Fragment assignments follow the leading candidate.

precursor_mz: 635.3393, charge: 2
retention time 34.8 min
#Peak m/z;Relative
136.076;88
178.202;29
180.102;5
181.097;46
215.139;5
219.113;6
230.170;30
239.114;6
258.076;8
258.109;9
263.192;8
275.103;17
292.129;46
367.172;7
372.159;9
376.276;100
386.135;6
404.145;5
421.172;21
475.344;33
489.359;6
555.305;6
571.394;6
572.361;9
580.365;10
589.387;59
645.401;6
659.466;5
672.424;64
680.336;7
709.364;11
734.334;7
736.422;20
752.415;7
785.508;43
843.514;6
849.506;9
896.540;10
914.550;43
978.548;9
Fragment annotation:
376.28 y1
136.08 Y immonium
672.42 y4-CH4SO
589.39 y3
292.13 b2
914.55 y6-CH4SO
785.51 y5-CH4SO
475.34 y2
230.17 intact tag
421.17 b3
736.42 y4
275.10 b2-NH3
978.55 y6
258.11 internal QE
572.36 y3-NH3
849.51 y5
404.15 b3-NH3
Proposed sequence: YQELM[Oxidation]NVK[TMT6plex]
Probability: 0.99
Next best: none found
Theoretical neutral mass: 1268.6638 Da
Mass error: +0.2 ppm
Share of listed intensity explained: 73%
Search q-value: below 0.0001
Observed mass: 1268.664 Da

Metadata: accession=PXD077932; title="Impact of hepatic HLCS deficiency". Organism of origin: Mus musculus. Sample conditions: run type: fraction series; material: liver; genotype: Hlcs floxed; time: 24 h fasted; tmt mix: eGFP-injected control and iCre-injected Hlcs liver knockout; fraction: 23. Enzyme used for proteolysis: trypsin. Run on Orbitrap Fusion Lumos, fragmented with HCD.